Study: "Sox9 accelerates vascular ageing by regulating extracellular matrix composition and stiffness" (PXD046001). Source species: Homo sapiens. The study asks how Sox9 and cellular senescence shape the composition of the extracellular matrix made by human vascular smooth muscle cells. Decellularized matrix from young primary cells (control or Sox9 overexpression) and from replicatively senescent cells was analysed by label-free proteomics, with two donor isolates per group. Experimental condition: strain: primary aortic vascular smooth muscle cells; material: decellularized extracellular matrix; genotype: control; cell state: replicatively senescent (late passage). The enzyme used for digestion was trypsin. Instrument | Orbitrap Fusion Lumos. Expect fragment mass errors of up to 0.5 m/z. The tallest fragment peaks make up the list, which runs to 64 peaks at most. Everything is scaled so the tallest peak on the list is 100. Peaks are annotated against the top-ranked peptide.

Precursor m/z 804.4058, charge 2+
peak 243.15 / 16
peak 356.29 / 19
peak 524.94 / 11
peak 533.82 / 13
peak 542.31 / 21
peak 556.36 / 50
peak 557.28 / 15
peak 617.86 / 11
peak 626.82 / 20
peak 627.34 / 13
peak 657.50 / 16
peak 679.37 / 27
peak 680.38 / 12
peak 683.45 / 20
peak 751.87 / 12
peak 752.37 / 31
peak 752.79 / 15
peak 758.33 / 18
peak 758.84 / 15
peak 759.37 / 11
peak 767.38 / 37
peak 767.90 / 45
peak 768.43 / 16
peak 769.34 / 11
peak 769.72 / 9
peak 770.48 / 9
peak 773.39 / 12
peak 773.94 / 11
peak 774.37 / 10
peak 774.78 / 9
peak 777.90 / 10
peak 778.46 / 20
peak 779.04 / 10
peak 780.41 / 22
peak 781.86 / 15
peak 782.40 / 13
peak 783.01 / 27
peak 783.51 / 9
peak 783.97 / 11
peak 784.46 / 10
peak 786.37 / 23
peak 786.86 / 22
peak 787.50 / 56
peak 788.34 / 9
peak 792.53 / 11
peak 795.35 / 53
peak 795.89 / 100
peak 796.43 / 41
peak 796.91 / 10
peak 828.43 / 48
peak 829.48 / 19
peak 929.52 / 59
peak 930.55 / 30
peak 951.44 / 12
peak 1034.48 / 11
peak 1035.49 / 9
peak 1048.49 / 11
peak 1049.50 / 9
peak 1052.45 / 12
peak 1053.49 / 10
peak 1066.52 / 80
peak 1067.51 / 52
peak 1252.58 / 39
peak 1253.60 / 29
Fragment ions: b2 at 243.15, b3 at 356.29, y10^2+ at 533.82, b4 at 542.31, y5 at 556.36, y5 isotope at 557.28, y11^2+ at 626.82, y6 at 657.50, b5 at 679.37, b5 isotope at 680.38, y12^2+ at 683.45, a6 at 752.37, b6 at 780.41, precursor-H2O^2+ at 795.89, y8 at 828.43, y8 isotope at 829.48, y9 at 929.52, y9 isotope at 930.55, b8 at 951.44, b9-H2O at 1034.48, b9 at 1052.45, b9 isotope at 1053.49, y10 at 1066.52, y10 isotope at 1067.51, y11 at 1252.58, y11 isotope at 1253.60
Leading candidate: [+57.0215]-NALWHTGNTPGQVR, 0.65
Measured neutral mass: 1606.797 Da